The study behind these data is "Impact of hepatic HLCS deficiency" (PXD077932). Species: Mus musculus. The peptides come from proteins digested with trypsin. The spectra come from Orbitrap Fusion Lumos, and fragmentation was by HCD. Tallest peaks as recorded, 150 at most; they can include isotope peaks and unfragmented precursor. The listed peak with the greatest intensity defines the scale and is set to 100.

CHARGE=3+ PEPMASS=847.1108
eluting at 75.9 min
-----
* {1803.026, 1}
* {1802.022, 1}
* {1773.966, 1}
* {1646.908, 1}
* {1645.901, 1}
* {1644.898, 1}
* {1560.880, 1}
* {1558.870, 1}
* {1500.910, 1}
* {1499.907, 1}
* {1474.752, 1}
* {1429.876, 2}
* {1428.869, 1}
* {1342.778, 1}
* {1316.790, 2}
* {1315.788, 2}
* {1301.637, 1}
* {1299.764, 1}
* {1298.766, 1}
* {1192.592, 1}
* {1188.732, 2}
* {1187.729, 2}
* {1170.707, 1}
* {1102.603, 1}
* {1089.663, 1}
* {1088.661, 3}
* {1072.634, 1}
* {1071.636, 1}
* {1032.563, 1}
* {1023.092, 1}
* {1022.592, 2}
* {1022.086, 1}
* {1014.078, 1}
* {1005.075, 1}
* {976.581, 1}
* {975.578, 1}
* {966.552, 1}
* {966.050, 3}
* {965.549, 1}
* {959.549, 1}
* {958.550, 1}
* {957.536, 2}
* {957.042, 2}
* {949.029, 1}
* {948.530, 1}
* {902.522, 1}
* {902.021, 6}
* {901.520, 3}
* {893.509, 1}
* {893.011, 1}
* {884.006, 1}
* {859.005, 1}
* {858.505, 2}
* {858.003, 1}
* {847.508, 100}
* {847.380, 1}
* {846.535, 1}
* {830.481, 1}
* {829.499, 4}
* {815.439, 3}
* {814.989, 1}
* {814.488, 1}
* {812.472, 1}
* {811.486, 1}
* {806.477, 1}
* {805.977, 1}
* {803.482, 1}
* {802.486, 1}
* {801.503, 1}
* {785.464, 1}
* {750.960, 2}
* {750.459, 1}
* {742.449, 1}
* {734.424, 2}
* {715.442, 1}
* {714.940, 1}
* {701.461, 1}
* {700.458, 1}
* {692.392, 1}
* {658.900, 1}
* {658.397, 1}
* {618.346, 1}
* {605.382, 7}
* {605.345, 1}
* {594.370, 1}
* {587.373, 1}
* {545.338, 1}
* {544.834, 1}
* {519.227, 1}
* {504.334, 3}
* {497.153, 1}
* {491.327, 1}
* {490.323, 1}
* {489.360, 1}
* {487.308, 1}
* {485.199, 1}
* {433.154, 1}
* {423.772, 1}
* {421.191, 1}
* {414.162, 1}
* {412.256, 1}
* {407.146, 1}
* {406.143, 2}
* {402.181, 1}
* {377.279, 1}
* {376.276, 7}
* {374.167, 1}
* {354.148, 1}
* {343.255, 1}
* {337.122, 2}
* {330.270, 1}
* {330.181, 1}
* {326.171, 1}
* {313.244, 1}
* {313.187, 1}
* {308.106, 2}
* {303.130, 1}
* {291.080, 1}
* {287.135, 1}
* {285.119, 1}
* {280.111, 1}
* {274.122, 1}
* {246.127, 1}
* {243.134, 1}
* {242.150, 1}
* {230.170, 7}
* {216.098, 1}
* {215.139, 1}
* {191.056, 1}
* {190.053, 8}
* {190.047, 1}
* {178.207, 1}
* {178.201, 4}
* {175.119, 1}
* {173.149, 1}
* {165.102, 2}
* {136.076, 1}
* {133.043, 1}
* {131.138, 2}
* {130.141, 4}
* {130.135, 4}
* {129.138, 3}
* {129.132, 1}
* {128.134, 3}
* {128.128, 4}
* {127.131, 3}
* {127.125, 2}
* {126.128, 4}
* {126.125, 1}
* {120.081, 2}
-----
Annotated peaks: 190.053 b1, 376.276 y1, 230.170 intact tag, 130.135 reporter ion, 126.128 reporter ion, 128.128 reporter ion, 130.141 reporter ion, 129.138 reporter ion, 127.131 reporter ion, 128.134 reporter ion, 1088.661 y7, 901.520 y14^2+, 966.050 y15^2+ iso1, 858.505 y13^2+ iso1, 1315.788 y9, 957.536 y15-NH3^2+ iso1, 120.081 Imm-F, 1316.790 y9 iso1, 131.138 reporter ion, 750.960 y11^2+ iso1, 957.042 y15-NH3^2+, 1188.732 y8 iso1, 1187.729 y8, 1429.876 y10 iso1, 127.125 reporter ion, 337.122 b2, 965.549 y15^2+, 129.132 reporter ion, 858.003 y13^2+, 1089.663 y7 iso1, 750.459 y11^2+, 715.442 y10^2+ iso1, 1428.869 y10, 1500.910 y11 iso1, 975.578 y6, 1298.766 y9-NH3, 714.940 y10^2+, 1071.636 y7-NH3, 1299.764 y9-NH3 iso1, 374.167 SSQA internal, 976.581 y6 iso1, 1499.907 y11, 133.043 Imm-C(cam), 497.153 b3, 966.552 y15^2+ iso2, 805.977 y12-NH3^2+, 191.056 b1 iso1, 893.011 y14-NH3^2+, 594.370 y8^2+, 814.488 y12^2+, 1170.707 y8-NH3, 1072.634 y7-NH3 iso1, 806.477 y12-NH3^2+ iso1, 423.772 y5^2+, 313.187 QAL internal, 1022.086 y16^2+, 893.509 y14-NH3^2+ iso1, 303.130 QSS internal, 421.191 FC[Carbamidomethyl]L internal, 285.119 QSS-H2O internal, 287.135 SQA internal, 402.181 C[Carbamidomethyl]LQ internal, 545.338 y7^2+ iso1, 544.834 y7^2+, 433.154 b3-CH4SO, 377.279 y1 iso1, 1802.022 y14, 859.005 y13^2+ iso2, 1803.026 y14 iso1, 658.397 y9^2+, 412.256 ALQV internal, 126.125 reporter ion
First choice: [Acetyl]-M[Oxidation]FC[Carbamidomethyl]LQSSQALQVLENSLRK[TMT6plex], 0.99
PTMs: acetylation on the N-terminus, oxidation on M1, carbamidomethylation on C3 and a TMT 6/10/11-plex tag on K19 | Chemical formula: C106[13C]4H184N29[15N]O34S2 | Monoisotopic mass: 2538.3137 Da | Precursor mass error: -1.2 ppm | Bond coverage: 15 of 18 | Protein match: Glycine N-acyltransferase-like protein Keg1 (Keg1, Q9DCY0) | Observed mass: 2538.311 Da